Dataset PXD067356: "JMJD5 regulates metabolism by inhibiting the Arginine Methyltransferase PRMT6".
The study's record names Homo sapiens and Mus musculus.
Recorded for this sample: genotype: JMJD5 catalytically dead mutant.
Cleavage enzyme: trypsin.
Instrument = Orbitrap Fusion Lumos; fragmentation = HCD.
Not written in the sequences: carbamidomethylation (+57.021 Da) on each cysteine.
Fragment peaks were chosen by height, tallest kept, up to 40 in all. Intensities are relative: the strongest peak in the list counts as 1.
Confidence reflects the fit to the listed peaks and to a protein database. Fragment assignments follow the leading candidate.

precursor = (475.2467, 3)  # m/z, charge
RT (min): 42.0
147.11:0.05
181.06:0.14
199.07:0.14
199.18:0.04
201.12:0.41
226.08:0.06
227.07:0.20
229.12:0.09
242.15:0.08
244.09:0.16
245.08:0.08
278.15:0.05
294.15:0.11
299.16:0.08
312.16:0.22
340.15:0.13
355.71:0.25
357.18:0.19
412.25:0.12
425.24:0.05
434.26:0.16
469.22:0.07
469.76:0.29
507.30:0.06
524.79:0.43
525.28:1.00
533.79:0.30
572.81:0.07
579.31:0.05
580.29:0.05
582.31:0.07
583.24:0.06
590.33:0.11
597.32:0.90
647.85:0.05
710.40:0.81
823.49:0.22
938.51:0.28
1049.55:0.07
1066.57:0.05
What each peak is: 147.11 -> y1, 278.15 -> y2, 434.26 -> y3, 597.32 -> y4, 299.16 -> y4++, 710.40 -> y5, 355.71 -> y5++, 823.49 -> y6, 412.25 -> y6++, 938.51 -> y7, 469.76 -> y7++, 1066.57 -> y8, 533.79 -> y8++, 590.33 -> y9++, 647.85 -> y10++, 245.08 -> b2, 579.31 -> y4-H2O, 580.29 -> y4-NH3, 1049.55 -> y8-NH3, 524.79 -> y8-H2O++, 525.28 -> y8-NH3++, 227.07 -> b2-H2O, 340.15 -> b3-H2O, 583.24 -> b5-H2O, 201.12 -> internal DI-CO, 229.12 -> internal DI, 242.15 -> internal IQ, 244.09 -> internal QD, 357.18 -> internal DIQ
Rank 1: EDIQDIIYRMK 99%
Modifications: none | Molecular formula: C62H102N16O20S | Error: +0.4 ppm | Intensity explained: 87% | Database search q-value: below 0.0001 | Protein: PMS1 protein homolog 1 (PMS1, P54277) | Position in protein: 895-905 | Precursor neutral mass: 1422.718 Da